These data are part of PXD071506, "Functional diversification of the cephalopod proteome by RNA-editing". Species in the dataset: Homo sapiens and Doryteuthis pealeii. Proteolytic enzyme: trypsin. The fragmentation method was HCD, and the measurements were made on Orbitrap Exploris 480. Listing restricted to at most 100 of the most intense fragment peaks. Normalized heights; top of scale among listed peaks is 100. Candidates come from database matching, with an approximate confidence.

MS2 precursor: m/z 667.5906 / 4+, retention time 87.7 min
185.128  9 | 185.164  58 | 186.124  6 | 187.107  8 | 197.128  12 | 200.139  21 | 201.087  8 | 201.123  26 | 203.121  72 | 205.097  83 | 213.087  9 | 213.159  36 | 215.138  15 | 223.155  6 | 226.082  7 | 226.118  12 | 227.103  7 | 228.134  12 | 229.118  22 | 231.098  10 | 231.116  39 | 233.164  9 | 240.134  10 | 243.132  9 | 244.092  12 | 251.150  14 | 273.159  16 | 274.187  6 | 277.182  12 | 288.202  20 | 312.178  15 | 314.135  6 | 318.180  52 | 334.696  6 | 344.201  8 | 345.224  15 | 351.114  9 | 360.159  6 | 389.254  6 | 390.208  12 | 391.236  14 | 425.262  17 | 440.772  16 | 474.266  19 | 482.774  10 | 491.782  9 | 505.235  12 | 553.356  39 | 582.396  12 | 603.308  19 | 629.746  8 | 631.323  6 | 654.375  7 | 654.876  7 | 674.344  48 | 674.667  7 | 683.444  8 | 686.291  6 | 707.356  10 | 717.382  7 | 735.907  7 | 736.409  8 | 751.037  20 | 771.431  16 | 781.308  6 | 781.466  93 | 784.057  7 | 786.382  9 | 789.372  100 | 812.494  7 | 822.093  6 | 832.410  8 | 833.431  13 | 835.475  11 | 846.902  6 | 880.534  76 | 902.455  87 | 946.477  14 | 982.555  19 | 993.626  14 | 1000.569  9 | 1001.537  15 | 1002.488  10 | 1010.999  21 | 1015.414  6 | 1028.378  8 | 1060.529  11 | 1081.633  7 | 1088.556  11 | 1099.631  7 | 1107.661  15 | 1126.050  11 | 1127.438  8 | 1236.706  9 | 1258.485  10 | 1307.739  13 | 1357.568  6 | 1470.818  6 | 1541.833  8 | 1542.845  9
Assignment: GFLVMVEC(cys)KAYAENIVIDKLHR
Estimated probability: 0.90
Formula: C118H191N31O33S3
Calculated mass: 2666.3383 Da
Precursor error: -1.9 ppm
Explained intensity: 39%
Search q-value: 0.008
Protein match: Na+/K+ ATPase beta subunit (A4LAB0)
Position in protein: 269-290
Precursor neutral mass: 2666.333 Da
Order not shown by the fragments: G1-F2, H21-R22
Peak labels:
205.097,b2
277.182,y4(2+)
312.178,y2
318.180,b3
334.696,y5(2+)
344.201,int. LVM
360.159,int. MVE
391.236,y6(2+)
425.262,y3
440.772,y7(2+)
553.356,y4
631.323,y15(3+)
654.375,y11(2+)
654.876,y11(2+) M+1
707.356,y17(3+)
735.907,y12(2+)
736.409,y12(2+) M+1
751.037,y18(3+)
771.431,y13(2+)
781.466,y6
784.057,y19(3+)
835.475,y14(2+)
880.534,y7
946.477,y15(2+)
993.626,y8
1002.488,y16-NH3(2+)
1010.999,y16(2+)
1060.529,y17(2+)
1107.661,y9
1126.050,y18(2+)
1236.706,y10
1307.739,y11
1470.818,y12
1541.833,y13
1542.845,y13 M+1